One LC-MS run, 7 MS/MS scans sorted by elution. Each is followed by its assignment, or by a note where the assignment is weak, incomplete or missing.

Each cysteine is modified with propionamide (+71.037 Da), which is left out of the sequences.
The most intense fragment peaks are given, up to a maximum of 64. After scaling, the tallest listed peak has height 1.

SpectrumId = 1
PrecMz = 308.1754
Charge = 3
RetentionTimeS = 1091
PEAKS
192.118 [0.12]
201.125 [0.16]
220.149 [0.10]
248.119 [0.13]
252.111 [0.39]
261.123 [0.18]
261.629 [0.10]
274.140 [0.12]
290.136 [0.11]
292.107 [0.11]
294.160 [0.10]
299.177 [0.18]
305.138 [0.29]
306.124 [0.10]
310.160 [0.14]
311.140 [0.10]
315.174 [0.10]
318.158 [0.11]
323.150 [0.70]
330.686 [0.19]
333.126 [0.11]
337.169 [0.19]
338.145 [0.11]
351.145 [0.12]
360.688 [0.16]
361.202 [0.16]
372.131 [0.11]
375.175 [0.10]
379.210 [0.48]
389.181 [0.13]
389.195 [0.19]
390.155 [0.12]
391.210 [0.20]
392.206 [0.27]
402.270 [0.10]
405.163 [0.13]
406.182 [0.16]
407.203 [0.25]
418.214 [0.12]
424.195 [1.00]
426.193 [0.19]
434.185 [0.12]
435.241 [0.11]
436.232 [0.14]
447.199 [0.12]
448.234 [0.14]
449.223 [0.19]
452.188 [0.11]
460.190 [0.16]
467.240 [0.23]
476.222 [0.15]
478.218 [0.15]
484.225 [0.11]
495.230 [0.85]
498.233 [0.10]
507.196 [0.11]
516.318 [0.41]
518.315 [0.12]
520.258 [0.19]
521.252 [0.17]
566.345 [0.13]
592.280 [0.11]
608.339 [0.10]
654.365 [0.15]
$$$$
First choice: none found

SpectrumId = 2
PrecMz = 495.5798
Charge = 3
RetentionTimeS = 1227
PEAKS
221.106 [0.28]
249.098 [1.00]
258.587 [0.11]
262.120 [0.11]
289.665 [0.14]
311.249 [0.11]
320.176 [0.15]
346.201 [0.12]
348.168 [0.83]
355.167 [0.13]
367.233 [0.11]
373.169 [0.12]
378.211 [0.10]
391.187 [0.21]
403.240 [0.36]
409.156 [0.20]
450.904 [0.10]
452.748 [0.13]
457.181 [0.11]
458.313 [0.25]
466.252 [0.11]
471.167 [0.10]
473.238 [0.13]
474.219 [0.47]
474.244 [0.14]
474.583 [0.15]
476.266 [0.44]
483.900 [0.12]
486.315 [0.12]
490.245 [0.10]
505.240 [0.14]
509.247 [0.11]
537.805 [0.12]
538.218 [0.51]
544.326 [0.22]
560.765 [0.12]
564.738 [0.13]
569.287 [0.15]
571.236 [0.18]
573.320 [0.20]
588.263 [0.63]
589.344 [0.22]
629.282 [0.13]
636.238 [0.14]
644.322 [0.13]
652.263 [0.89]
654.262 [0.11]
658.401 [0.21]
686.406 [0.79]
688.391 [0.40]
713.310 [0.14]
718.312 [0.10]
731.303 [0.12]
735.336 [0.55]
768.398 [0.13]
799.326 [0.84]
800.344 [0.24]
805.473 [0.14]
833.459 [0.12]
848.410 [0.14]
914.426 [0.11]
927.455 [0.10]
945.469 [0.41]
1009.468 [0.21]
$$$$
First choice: (-18.01)-EHVKPLFNM(+15.99)EDK, probability 70%
Peak identities:
y3: 391.19
y4: 538.22
y5: 652.26
y6: 799.33
y8: 1009.47
y8++: 505.24
y9++: 569.29
b2: 249.10
b3: 348.17
b4: 476.27
b5: 573.32
b6: 686.41
b7: 833.46
y3-H2O: 373.17
y4-CH4SO: 474.22
y5-CH4SO: 588.26
y6-CH4SO: 735.34
y8-CH4SO: 945.47
y8-CH4SO++: 473.24
y9-NH3++: 560.77
a2: 221.11
a3: 320.18
a7: 805.47
p-CH4SO+++: 474.24
internal FN: 262.12
internal FNM(+15.99): 409.16

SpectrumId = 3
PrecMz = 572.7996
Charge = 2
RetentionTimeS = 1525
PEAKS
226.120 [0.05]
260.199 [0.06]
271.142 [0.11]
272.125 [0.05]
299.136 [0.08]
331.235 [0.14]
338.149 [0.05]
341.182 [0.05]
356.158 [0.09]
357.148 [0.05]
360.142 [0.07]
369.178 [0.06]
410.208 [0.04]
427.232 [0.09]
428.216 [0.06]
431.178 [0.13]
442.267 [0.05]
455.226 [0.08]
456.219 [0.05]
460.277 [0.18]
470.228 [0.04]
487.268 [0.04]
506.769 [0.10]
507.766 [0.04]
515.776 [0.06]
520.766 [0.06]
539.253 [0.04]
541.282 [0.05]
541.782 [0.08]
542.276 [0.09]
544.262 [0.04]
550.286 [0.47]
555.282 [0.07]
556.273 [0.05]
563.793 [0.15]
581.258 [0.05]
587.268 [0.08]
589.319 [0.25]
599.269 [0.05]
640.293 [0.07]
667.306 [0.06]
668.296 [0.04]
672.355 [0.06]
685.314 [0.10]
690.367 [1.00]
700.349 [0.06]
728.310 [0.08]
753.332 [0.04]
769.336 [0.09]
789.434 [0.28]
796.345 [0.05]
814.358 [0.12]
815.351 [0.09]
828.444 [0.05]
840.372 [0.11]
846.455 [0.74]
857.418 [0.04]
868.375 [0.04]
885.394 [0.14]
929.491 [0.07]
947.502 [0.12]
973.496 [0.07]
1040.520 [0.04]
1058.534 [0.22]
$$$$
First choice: NT(-18.01)TGVTEEALK, probability 75%; else NTT(-18.01)GVTEEALK, probability 15%
Peak identities, taking the likeliest candidate:
y2: 260.20
y3: 331.24
y4: 460.28
y5: 589.32
y6: 690.37
y7: 789.43
y8: 846.46
y9: 947.50
y10++: 515.78
b3: 299.14
b4: 356.16
b5: 455.23
b6: 556.27
b7: 685.31
b8: 814.36
b9: 885.39
y4-H2O: 442.27
y6-H2O: 672.36
y8-H2O: 828.44
y9-H2O: 929.49
y10-H2O++: 506.77
b4-H2O: 338.15
b6-NH3: 539.25
b7-H2O: 667.31
b7-NH3: 668.30
b8-H2O: 796.35
b9-NH3: 868.38
a3: 271.14
a5: 427.23
p-H2O++: 563.79
internal T(-18.01)TGV: 341.18
internal TEE: 360.14
internal TEEA: 431.18

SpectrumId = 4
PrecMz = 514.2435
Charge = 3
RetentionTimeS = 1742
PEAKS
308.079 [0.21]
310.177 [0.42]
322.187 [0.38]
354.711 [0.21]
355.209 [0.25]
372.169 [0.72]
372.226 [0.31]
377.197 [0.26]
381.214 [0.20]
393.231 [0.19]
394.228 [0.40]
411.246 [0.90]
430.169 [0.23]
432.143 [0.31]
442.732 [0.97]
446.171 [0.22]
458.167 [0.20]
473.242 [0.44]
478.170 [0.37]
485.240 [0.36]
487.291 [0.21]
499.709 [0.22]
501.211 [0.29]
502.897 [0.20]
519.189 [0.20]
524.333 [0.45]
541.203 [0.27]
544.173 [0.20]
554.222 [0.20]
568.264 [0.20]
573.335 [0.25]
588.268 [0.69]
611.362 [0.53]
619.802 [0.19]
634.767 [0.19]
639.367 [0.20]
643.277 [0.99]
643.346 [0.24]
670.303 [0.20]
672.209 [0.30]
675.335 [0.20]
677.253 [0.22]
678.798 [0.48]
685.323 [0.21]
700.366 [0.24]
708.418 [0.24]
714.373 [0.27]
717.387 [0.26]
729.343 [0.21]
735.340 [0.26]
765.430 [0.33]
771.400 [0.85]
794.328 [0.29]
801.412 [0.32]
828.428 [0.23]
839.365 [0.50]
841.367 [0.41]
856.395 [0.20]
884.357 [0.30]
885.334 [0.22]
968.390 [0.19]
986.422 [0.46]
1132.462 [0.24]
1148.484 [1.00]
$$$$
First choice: AIAHYEQS(-18.01)ADYYK, probability 85%
Peak identities:
y2: 310.18
y3: 473.24
y4: 588.27
y7: 856.40
y9: 1148.48
y10++: 643.28
y11++: 678.80
y12++: 735.34
b4: 393.23
b6: 685.32
y7-NH3: 839.37
y8-NH3: 968.39
y10-NH3++: 634.77
internal IAH: 322.19
internal AHY: 372.17
internal AHYE: 501.21

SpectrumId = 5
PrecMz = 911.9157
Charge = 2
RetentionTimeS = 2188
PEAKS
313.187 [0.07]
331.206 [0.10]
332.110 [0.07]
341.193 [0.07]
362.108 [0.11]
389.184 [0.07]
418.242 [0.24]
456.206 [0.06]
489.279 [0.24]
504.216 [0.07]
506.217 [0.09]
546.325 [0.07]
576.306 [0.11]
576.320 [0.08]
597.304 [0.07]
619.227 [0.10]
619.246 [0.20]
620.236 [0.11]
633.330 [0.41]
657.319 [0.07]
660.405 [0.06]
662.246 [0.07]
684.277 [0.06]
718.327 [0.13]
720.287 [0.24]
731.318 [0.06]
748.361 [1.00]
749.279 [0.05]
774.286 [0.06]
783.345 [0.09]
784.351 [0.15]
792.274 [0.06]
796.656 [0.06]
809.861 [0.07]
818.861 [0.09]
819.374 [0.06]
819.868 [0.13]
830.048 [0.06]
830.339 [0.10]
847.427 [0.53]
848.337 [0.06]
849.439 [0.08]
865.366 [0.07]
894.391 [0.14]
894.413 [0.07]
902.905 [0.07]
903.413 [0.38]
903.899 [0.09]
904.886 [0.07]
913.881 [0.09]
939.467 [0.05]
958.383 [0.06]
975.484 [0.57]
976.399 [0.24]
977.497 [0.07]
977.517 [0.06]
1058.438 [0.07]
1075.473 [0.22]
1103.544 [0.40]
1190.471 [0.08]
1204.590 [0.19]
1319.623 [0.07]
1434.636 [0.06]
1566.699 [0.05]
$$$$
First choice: VSAMDN(+0.98)TQQVDGSASVGR, probability 99%
Peak identities:
y3: 331.21
y4: 418.24
y5: 489.28
y6: 576.31
y7: 633.33
y8: 748.36
y9: 847.43
y10: 975.48
y11: 1103.54
y12: 1204.59
y13: 1319.62
y14: 1434.64
y15++: 783.35
y16++: 818.86
b4: 389.18
b5: 504.22
b6: 619.25
b7: 720.29
b8: 848.34
b9: 976.40
b10: 1075.47
y8-NH3: 731.32
y16-H2O++: 809.86
b8-H2O: 830.34
b9-H2O: 958.38
b10-NH3: 1058.44
p-H2O++: 902.91
p-NH3++: 903.41
internal DN(+0.98)T: 332.11

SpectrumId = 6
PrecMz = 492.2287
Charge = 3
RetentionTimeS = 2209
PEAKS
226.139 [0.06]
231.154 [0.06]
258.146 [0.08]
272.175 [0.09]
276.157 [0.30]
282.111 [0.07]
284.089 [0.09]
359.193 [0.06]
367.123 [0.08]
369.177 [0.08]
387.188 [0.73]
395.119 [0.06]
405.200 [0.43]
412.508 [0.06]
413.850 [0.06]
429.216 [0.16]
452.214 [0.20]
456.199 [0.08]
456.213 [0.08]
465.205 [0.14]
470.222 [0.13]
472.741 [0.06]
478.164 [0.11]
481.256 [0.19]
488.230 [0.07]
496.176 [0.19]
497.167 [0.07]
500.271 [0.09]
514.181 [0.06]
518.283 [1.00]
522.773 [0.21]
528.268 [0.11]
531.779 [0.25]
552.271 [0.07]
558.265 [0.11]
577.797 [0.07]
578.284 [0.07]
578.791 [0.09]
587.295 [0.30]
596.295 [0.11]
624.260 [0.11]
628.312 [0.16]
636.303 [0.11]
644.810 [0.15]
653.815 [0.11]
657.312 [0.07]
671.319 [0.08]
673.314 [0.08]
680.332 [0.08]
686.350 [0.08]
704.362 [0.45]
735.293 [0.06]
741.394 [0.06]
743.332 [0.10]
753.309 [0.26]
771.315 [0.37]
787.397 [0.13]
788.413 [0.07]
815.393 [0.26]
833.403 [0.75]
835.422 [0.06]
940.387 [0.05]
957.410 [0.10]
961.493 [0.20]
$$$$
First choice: DADE(-18.01)TKEWIEEK, probability 40%; else DADET(-18.01)KEWIEEK, probability 25%; else DAD(-18.01)ETKEWIEEK, probability 20%
Peak identities, taking the likeliest candidate:
y2: 276.16
y3: 405.20
y4: 518.28
y5: 704.36
y6: 833.40
y7: 961.49
y7++: 481.26
y8++: 531.78
y9++: 587.30
y10++: 644.81
y11++: 680.33
b5: 514.18
b7: 771.32
b8: 957.41
y2-H2O: 258.15
y3-H2O: 387.19
y4-H2O: 500.27
y5-H2O: 686.35
y6-H2O: 815.39
y7-NH3++: 472.74
y8-H2O++: 522.77
y9-H2O++: 578.28
y10-NH3++: 636.30
y11-H2O++: 671.32
b3-H2O: 284.09
b4-H2O: 395.12
b5-H2O: 496.18
b6-H2O: 624.26
b7-H2O: 753.31
internal TKE: 359.19
internal EWI: 429.22
internal DE(-18.01)TK: 456.21
y9-H2O++ iso1: 578.79

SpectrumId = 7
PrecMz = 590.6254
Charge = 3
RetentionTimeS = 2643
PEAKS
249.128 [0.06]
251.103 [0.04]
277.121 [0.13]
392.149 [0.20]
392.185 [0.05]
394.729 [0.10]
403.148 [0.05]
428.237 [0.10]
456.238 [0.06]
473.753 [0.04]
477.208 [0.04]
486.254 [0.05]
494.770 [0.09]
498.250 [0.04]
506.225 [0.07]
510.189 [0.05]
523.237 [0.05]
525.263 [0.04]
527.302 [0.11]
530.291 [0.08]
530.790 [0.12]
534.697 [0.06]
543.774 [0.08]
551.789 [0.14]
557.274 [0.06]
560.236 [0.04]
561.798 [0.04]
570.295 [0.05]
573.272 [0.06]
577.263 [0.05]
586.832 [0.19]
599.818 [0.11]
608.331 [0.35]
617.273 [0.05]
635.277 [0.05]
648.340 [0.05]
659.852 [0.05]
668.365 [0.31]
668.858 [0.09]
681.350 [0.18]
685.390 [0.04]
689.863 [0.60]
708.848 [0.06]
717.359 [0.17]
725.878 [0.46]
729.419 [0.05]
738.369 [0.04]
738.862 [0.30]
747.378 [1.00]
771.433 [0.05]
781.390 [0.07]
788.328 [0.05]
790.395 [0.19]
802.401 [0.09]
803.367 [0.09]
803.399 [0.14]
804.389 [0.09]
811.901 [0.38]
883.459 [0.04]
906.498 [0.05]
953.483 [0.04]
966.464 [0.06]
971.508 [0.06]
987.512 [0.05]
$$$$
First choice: FEDYLNAESR(+0.98)VNRR, probability 75%; else FEDYLNAESRVN(+0.98)RR, probability 10%; else FEDYLNAESRVNR(+0.98)R, probability 5%
Peak identities, taking the likeliest candidate:
y6++: 394.73
y8++: 494.77
y9++: 551.79
y10++: 608.33
y11++: 689.86
y12++: 747.38
y13++: 811.90
b2: 277.12
b3: 392.15
y3-NH3: 428.24
y4-NH3: 527.30
y6-NH3: 771.43
y8-NH3: 971.51
y8-NH3++: 486.25
y10-NH3++: 599.82
y11-NH3++: 681.35
y12-H2O++: 738.37
y12-NH3++: 738.86
y13-NH3++: 803.40
a2: 249.13
internal DYL: 392.19
internal DYLN: 506.23

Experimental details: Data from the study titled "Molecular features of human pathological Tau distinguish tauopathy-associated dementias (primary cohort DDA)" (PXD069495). Derived from Homo sapiens. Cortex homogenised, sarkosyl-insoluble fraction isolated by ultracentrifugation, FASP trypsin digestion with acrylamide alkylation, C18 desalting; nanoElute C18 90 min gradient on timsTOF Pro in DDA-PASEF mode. Recorded for this sample: material: cerebral cortex; clinical group: Alzheimer disease; extract: sarkosyl-insoluble fraction. Cleaved with trypsin. Acquired on timsTOF Pro.